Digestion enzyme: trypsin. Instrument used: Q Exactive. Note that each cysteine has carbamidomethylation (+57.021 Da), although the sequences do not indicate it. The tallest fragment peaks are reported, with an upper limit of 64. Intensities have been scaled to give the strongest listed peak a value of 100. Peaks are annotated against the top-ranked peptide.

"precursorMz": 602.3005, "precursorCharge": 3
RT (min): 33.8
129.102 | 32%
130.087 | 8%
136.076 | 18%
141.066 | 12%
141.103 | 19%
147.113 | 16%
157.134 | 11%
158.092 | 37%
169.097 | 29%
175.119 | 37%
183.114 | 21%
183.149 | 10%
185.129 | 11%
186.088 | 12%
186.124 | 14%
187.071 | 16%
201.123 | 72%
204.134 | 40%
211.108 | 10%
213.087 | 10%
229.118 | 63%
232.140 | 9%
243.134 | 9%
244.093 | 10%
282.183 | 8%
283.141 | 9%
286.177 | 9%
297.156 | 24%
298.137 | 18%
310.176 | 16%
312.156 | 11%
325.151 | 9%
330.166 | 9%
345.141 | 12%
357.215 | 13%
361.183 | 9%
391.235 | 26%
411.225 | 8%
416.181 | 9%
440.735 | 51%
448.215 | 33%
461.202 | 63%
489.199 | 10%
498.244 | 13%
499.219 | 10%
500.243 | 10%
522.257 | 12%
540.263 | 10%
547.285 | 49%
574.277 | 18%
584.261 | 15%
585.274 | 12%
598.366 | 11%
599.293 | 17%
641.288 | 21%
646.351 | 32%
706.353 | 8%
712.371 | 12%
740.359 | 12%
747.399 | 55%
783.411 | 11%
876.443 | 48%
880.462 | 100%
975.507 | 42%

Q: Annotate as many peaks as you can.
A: 880.462 y_8 | 440.735 y_8++ | 175.119 y_1 | 158.092 a_2 | 297.156 internal-PAQ | 599.293 y_5 | 498.244 y_4 | 186.088 b_2 | 345.141 internal-SDAA | 712.371 y_6 | 783.411 y_7 | 499.219 internal-PAQSD | 286.177 internal-ALT | 361.183 y_3 | 283.141 b_3 | 282.183 internal-PAL

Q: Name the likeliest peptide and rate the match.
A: NAPAQSDAAVPALTHADR
Reliability: 0.99
Likely co-fragmented peptide: EVVETVVSEGR (2+, m/z 602.31): 229.118 b_2 | 232.140 y_2 | 448.215 y_4 | 547.285 y_5 | 646.351 y_6 | 747.399 y_7 | 876.443 y_8 | 975.507 y_9